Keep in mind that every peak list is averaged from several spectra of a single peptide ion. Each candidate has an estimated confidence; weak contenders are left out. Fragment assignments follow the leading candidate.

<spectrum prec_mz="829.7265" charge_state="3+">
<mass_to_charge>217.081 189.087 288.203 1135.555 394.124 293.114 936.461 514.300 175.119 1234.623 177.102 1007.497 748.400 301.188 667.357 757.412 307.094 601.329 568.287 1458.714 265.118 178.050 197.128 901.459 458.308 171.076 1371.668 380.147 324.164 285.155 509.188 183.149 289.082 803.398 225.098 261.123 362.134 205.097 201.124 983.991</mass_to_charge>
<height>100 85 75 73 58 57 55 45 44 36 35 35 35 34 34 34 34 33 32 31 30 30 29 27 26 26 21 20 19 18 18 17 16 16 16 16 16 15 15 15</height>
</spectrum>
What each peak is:
* 175.119 = y1
* 288.203 = y2
* 514.300 = y4
* 601.329 = y5
* 748.400 = y6
* 936.461 = y8
* 1007.497 = y9
* 1135.555 = y10
* 568.287 = y10^2+
* 1234.623 = y11
* 1458.714 = y13
* 803.398 = y14^2+
* 901.459 = y16^2+
* 217.081 = b2
* 380.147 = b3
* 362.134 = b3-H2O
* 189.087 = a2
* 197.128 = internal PV
* 225.098 = internal SH
* 261.123 = internal YP
* 265.118 = internal EY-CO
* 293.114 = internal EY
* 324.164 = internal SHV
* 667.357 = internal PVFSHV
Likeliest peptide: SEYE[Methyl]YPVFSHVQAGMFSPELR (confidence 99%)
Formula: C114H163N27O34S | Theoretical neutral mass: 2486.1576 Da | Explained intensity: 70% | Bonds covered: 14 of 20 | Order not shown by the fragments: S1-E2, E4-Y5, P6-V7, S9-H10, G14-M15, P18-E19

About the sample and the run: The specimen is from Escherichia coli. Fragmentation technique: HCD.